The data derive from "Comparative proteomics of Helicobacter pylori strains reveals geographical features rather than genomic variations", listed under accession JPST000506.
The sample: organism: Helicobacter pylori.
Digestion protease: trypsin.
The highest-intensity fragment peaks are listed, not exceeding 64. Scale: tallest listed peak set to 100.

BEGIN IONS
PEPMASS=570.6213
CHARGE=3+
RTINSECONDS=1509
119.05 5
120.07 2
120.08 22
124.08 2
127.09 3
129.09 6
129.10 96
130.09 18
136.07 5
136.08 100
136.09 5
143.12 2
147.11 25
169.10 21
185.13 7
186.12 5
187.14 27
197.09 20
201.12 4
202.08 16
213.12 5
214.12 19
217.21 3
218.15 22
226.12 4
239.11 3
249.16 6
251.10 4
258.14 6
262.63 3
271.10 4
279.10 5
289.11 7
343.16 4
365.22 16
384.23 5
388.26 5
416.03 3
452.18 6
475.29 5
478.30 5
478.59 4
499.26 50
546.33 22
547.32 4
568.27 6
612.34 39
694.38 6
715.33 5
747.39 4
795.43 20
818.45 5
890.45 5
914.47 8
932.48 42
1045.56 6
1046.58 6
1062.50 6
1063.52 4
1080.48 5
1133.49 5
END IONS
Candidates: {"VNSSNYIHTSEIFAK": "very strong, 99%"}
Mods: none
Calculated mass: 1708.8420 Da
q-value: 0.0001
Residues the ladder does not order: V1-N2, S3-Y6, S10-E11
Marked peaks: 147.11 is y1; 218.15 is y2; 365.22 is y3; 478.30 is y4; 694.38 is y6; 795.43 is y7; 932.48 is y8; 1045.56 is y9; 214.12 is b2; 129.10 is y1-H2O; 130.09 is y1-NH3; 201.12 is y2-NH3; 914.47 is y8-H2O; 197.09 is b2-NH3; 186.12 is a2; 202.08 is internal-NS; 239.11 is internal-HT; 271.10 is internal-NSS-H2O; 289.11 is internal-NSS; 452.18 is internal-SSNY; 120.08 is immonium F; 136.08 is immonium Y